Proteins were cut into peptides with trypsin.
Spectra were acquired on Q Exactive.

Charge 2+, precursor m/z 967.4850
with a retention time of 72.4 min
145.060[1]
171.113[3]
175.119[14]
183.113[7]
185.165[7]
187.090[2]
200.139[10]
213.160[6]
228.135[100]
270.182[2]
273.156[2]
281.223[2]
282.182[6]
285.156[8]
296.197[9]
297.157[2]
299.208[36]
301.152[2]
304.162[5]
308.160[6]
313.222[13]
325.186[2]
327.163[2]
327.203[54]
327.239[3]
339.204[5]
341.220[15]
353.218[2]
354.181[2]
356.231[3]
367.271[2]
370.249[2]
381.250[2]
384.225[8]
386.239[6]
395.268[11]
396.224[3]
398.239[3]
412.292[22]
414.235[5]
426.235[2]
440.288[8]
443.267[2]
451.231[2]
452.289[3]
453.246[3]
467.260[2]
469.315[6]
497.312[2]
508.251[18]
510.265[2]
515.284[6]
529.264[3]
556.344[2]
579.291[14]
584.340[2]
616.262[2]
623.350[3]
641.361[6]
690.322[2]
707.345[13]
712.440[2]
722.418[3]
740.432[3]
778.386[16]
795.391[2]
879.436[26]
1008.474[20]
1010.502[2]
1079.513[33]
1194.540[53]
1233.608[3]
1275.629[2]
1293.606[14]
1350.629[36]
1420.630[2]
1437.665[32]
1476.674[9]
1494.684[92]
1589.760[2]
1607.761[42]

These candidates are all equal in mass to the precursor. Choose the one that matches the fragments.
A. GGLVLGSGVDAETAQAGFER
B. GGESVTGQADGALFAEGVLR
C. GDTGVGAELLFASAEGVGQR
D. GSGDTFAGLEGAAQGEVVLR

Answer: A
Matching b and y ions: 23 for A, 1 for B, 1 for C and 2 for D.

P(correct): 99%
Fragment assignments:
145.060 → int GS
171.113 → int GL
175.119 → y1+
185.165 → int LV-CO
200.139 → a3+
213.160 → int LV
228.135 → b3+
270.182 → int GLV
299.208 → a4+
301.152 → int TAQ
304.162 → y2+
327.203 → b4+
412.292 → a5+
440.288 → b5+
451.231 → y3+
469.315 → a6+
497.312 → b6+
508.251 → y4+
556.344 → a7+
579.291 → y5+
584.340 → b7+
623.350 → b8-H2O+
641.361 → b8+
690.322 → y6-NH3+
707.345 → y6+
712.440 → a9+
722.418 → b9-H2O+
740.432 → b9+
778.386 → y7+
795.391 → y16-H2O++
879.436 → y8+
1008.474 → y9+
1079.513 → y10+
1194.540 → y11+
1293.606 → y12+
1350.629 → y13+
1420.630 → y14-NH3+
1437.665 → y14+
1476.674 → y15-H2O+
1494.684 → y15+
1589.760 → y16-H2O+
1607.761 → y16+